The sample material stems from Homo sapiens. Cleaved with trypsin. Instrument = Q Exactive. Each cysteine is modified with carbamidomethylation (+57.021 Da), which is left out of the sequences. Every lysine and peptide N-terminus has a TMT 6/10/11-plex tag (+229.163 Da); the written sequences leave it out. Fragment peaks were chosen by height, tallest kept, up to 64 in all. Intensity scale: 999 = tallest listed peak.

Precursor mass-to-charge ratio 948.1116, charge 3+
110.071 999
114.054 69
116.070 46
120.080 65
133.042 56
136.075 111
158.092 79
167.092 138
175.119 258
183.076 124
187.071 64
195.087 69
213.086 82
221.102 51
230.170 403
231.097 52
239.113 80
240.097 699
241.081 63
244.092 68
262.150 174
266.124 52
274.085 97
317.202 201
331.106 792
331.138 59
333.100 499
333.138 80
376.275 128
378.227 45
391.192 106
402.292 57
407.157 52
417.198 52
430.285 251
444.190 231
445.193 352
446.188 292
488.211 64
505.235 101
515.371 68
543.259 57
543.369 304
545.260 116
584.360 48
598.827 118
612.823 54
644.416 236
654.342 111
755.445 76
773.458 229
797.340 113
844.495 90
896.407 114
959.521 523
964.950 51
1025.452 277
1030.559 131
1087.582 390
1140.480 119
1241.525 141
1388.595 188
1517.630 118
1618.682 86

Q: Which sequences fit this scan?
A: SLLTEADAGHTEFTDEVYQ[Deamidated]NESR [0.95]

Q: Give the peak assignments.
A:
| m/z | ion |
|---|---|
| 110.071 | imm. H |
| 959.521 | b7 |
| 230.170 | tag ion |
| 1087.582 | b9 |
| 445.193 | TDEV internal |
| 543.369 | b3 |
| 1025.452 | y8 |
| 175.119 | y1 |
| 430.285 | b2 |
| 644.416 | b4 |
| 773.458 | b5 |
| 317.202 | b1 |
| 1388.595 | y11 |
| 262.150 | y2 |
| 1241.525 | y10 |
| 167.092 | GH-CO internal |
| 1030.559 | b8 |
| 1140.480 | y9 |
| 1517.630 | y12 |
| 896.407 | y7 |
| 797.340 | y6 |
| 654.342 | b11-H2O^2+ |
| 136.075 | imm. Y |
| 391.192 | y3 |
| 505.235 | y4 |
| 844.495 | b6 |
| 1618.682 | y13 |
| 213.086 | TE-H2O internal |
| 239.113 | HT internal |
| 158.092 | y1-NH3 |
| 755.445 | b5-H2O |
| 195.087 | GH internal |
| 244.092 | Q[Deamidated]N internal |
| 515.371 | a3 |
| 120.080 | imm. F |
| 488.211 | y4-NH3 |
| 187.071 | AD internal |
| 402.292 | a2 |
| 612.823 | b10^2+ |
| 266.124 | AGH internal |
| 231.097 | TE internal |
| 407.157 | YQ[Deamidated]N internal |
| 964.950 | b16-H2O^2+ |
| 221.102 | HT-H2O internal |

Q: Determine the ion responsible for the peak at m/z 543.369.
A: m/z 543.369: b3, the first 3 residues (SLL), charge 1+.

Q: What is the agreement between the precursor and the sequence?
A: Calculation gives m/z 948.1121, hence an error of -0.5 ppm.

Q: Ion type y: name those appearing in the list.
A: y1, y2, y3, y4, y6, y7, y8, y9, y10, y11, y12 and y13.

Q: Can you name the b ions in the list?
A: b1, b2, b3, b4, b5, b6, b7, b8, b9 and b10.